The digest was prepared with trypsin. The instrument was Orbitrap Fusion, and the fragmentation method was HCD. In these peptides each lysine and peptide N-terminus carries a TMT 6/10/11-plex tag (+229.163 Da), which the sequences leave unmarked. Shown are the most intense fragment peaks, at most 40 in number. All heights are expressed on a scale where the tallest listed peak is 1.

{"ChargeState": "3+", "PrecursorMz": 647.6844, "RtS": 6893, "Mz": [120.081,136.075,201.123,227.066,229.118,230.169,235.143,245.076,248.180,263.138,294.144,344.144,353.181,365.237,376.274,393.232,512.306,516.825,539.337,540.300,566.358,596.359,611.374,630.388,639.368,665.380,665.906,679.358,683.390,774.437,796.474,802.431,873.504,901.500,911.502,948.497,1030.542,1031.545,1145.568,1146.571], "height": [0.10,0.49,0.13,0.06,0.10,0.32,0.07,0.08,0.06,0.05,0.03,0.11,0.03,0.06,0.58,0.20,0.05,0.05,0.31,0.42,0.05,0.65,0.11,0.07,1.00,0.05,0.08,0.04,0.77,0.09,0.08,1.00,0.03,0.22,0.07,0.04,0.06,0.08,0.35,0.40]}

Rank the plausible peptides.
YFVYVEDLSGYK
Conf.: confident
Other candidates: none close

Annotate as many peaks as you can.
imm F (120.081), imm Y (136.075), internal LS (201.123), internal ED-H2O (227.066), internal VE (229.118), cleaved tag (230.169), internal VY-CO (235.143), internal ED (245.076), internal VY (263.138), internal VED (344.144), a1+ (365.237), y1+ (376.274), b1+ (393.232), a2+ (512.306), y2+ (539.337), b2+ (540.300), y3+ (596.359), a3+ (611.374), b3+ (639.368), y4-H2O+ (665.380), y4+ (683.390), a4+ (774.437), y5+ (796.474), b4+ (802.431), a5+ (873.504), b5+ (901.500), y6+ (911.502), b6+ (1030.542), b6+ isotope (1031.545), b7+ (1145.568), b7+ isotope (1146.571)

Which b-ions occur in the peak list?
b1, b2, b3, b4, b5, b6 and b7.

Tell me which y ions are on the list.
y1, y2, y3, y4, y5 and y6.

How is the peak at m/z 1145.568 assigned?
The peak at m/z 1145.568 is assigned to b7+, which represents the first 7 residues (YFVYVED), charge 1+.